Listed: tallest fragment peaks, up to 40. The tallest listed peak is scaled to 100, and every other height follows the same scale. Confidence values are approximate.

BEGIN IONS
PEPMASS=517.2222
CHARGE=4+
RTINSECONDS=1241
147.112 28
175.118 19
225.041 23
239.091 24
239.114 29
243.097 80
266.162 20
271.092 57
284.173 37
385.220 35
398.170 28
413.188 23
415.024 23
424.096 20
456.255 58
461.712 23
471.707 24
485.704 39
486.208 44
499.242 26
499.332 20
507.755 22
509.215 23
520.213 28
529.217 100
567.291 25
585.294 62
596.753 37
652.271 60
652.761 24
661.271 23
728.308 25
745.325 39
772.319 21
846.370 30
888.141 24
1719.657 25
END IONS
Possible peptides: {"(+26)-DEYERHNSYTC(cam)EATHK": "good, 90%"}
Calculated monoisotopic mass: 2064.8596 Da | Error: +0.1 ppm | Bonds covered: 10 of 15 | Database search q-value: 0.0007 | Order not fixed by the main ion series: D1-E2, Y3-N7
What each peak is: 147.11 (y1), 239.11 (int(TH)), 243.10 (a2), 266.16 (y2-H2O), 271.09 (b2), 284.17 (y2), 385.22 (y3), 456.26 (y4), 485.70 (b7^2), 486.21 (b7^2 M+1), 520.21 (b8-H2O^2), 529.22 (b8^2), 567.29 (y5-H2O), 585.29 (y5), 596.75 (y10-H2O^2), 652.27 (b10-H2O^2), 652.76 (b10-NH3^2), 661.27 (b10^2), 728.31 (y6-NH3), 745.33 (y6), 846.37 (y7)

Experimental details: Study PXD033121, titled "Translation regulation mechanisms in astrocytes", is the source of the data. Derived from Mus musculus. The digestion used trypsin. Peptides were fragmented with HCD and the spectra were recorded on Q Exactive HF.